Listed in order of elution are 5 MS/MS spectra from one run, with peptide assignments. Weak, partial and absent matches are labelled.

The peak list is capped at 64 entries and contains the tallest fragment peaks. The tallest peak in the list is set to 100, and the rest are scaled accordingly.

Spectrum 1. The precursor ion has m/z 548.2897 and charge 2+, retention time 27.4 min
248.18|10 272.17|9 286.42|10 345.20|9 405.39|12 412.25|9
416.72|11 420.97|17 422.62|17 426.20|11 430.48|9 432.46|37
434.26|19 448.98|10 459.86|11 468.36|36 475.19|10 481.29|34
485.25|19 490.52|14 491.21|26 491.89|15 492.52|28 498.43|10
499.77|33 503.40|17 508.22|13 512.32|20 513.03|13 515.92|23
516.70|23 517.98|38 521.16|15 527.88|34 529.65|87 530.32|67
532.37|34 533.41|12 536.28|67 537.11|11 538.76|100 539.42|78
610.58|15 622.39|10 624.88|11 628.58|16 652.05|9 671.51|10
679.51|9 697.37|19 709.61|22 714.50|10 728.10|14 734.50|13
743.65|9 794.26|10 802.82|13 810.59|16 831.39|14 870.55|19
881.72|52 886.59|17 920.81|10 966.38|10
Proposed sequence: TLATAAVSSM(ox)K
Estimated probability: 98%
Molecular formula: C45H82N12O17S
Precursor mass error: +0.6 ppm
Matched intensity: 25%
Bonds covered: 6 of 10
Specificity: one end was not made by the enzyme
Residues whose order the peaks leave open: T1-L2, M10-K11
Peak labels: 468.36 y4 | 709.61 y7 +AAV | 810.59 y8 +T | 881.72 y9 +A | 286.42 b3 +TLA | 529.65 b6 +TAA | 628.58 b7 +V | 802.82 b9 +SS | 610.58 b7-H2O | 539.42 prec-H2O++

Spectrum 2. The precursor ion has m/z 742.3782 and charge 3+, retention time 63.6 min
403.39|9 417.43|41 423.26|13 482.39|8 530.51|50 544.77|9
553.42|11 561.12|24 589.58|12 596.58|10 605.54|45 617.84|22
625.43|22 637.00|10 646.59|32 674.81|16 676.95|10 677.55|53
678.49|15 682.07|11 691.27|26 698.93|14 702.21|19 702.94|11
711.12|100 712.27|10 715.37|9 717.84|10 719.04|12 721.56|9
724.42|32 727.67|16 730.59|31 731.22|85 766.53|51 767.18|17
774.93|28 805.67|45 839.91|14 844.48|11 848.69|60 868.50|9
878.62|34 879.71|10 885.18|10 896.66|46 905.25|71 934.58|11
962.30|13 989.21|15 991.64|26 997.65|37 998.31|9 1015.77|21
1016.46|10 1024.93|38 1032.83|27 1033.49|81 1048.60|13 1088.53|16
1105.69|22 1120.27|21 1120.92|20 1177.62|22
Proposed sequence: ILHAELQQYLGN(deam)PQESLDR
Estimated probability: 15%
Lower-ranked matches: ILHAELQQ(deam)YLGNPQESLDR (10%)
The doubt is over which residue is modified.
Peak labels for the leading candidate: 844.48 y7 | 1016.46 y9 +GN(deam) | 646.59 y11++ +YL | 711.12 y12++ +Q | 774.93 y13++ +Q | 677.55 b6 | 805.67 b7 +Q | 605.54 b10++ +QYL | 691.27 b12++ +GN(deam) | 868.50 b15++ +PQE | 403.39 y3 or b7++ | 678.49 b6 iso1

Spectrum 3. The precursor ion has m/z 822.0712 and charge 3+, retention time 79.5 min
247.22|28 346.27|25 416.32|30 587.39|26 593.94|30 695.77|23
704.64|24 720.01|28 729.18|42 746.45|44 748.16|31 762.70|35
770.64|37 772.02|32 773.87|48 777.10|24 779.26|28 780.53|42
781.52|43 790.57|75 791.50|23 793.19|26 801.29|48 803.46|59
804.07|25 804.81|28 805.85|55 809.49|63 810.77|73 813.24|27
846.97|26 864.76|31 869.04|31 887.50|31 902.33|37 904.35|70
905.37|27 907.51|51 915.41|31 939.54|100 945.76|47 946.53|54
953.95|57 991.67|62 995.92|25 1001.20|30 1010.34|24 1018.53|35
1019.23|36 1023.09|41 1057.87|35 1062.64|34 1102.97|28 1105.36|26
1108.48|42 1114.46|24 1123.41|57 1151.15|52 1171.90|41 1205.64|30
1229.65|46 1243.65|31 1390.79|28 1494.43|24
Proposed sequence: VSN(deam)GAGTMSVSLVADENPFAQGALK
Estimated probability: 65%
Peak labels: 587.39 y6 | 416.32 y8++ +PF | 945.76 y9 +N | 780.53 y15++ | 1105.36 b12 | 1390.79 b15 +VAD | 695.77 b15++ | 1102.97 b23++ | 593.94 b13-H2O++

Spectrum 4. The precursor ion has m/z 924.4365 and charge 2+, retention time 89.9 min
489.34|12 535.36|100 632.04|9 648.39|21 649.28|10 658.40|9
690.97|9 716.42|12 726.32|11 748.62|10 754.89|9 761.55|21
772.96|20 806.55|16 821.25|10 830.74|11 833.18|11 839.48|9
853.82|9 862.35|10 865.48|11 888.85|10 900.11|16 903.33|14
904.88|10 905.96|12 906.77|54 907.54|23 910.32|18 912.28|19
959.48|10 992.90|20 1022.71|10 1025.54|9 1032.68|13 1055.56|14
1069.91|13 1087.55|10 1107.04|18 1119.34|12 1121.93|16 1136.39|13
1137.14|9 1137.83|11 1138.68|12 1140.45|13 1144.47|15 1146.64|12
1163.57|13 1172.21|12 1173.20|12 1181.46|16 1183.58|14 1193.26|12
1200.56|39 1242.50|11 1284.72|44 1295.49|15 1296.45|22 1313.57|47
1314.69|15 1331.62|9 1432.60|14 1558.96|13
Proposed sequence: TSDIFFDNFIIC[+71.0371]ADR
Estimated probability: 90%
Peak labels: 535.36 y4 | 648.39 y5 +I | 761.55 y6 +I | 1022.71 y8 +NF | 1284.72 y10 +FD | 716.42 y11++ +F | 772.96 y12++ +I | 830.74 y13++ +D | 1087.55 b9 | 1200.56 b10 +I | 1313.57 b11 +I | 1558.96 b13 +C[+71.0371]A | 1183.58 b10-NH3 | 649.28 y5 iso1 | 1314.69 b11 iso1

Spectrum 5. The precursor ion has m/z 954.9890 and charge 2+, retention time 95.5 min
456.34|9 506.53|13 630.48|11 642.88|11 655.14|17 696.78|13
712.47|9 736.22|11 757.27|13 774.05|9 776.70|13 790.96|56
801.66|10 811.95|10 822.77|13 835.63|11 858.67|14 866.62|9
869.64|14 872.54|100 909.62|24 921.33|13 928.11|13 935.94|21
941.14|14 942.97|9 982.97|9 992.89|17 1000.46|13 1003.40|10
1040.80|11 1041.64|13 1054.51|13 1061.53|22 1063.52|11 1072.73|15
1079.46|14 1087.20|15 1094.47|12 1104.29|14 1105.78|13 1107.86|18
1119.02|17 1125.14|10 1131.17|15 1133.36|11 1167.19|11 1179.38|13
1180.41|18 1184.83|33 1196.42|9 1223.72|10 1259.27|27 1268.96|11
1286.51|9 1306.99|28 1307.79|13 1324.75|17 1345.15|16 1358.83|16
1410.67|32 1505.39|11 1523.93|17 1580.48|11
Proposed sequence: LGDAVEQGVINNTVLGYF
Estimated probability: 90%
Molecular formula: C86H133N21O28
Precursor mass error: +0.3 ppm
Matched intensity: 10%
Bonds covered: 5 of 17
Specificity: one end was not made by the enzyme
Residues whose order the peaks leave open: L1-V5, Q7-V9, I10-V14, G16-F18
Peak labels: 1040.80 y9 | 1324.75 y12 +QGV | 456.34 b5 | 869.64 b9 | 1410.67 b14 | 1523.93 b15 +L

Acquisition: Sample from Homo sapiens. Recorded for this sample: strain: PC-3; material: cells; health: lung adenocarcinoma. Proteolysis was carried out with trypsin. How were the spectra acquired? On LTQ Orbitrap, using CID. Expect fragment mass errors of up to 0.5 m/z.